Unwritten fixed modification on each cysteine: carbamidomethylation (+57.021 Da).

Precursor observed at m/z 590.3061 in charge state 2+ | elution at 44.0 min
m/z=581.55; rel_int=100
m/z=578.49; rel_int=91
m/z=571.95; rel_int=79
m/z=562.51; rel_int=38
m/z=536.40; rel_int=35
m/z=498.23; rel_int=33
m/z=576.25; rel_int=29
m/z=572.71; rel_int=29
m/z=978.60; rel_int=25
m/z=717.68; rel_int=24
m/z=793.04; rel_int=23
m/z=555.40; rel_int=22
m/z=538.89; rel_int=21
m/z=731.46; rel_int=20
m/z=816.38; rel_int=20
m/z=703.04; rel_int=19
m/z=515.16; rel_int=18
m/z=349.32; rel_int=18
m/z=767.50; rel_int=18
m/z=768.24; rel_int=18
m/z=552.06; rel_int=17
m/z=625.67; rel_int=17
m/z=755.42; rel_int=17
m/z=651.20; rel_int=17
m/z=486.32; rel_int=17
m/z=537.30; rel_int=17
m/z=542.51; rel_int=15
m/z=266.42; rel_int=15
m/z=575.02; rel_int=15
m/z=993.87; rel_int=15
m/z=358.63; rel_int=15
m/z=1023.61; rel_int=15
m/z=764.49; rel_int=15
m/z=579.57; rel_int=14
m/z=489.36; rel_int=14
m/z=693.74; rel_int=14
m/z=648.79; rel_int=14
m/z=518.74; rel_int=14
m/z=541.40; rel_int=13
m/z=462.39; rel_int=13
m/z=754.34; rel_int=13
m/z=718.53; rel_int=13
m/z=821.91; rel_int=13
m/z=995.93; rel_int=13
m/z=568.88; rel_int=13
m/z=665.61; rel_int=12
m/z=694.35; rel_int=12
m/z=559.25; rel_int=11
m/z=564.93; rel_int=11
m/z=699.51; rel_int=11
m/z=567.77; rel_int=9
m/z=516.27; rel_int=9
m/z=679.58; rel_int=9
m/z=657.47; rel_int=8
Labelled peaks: none made
Sequence: unknown

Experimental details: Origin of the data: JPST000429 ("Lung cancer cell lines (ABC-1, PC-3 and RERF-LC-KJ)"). This one is from Homo sapiens. Sample conditions: strain: PC-3; material: cells; health: lung adenocarcinoma. Digestion of the proteins employed trypsin. Fragmentation: CID; instrument: LTQ Orbitrap. Fragment tolerance: 0.5 m/z.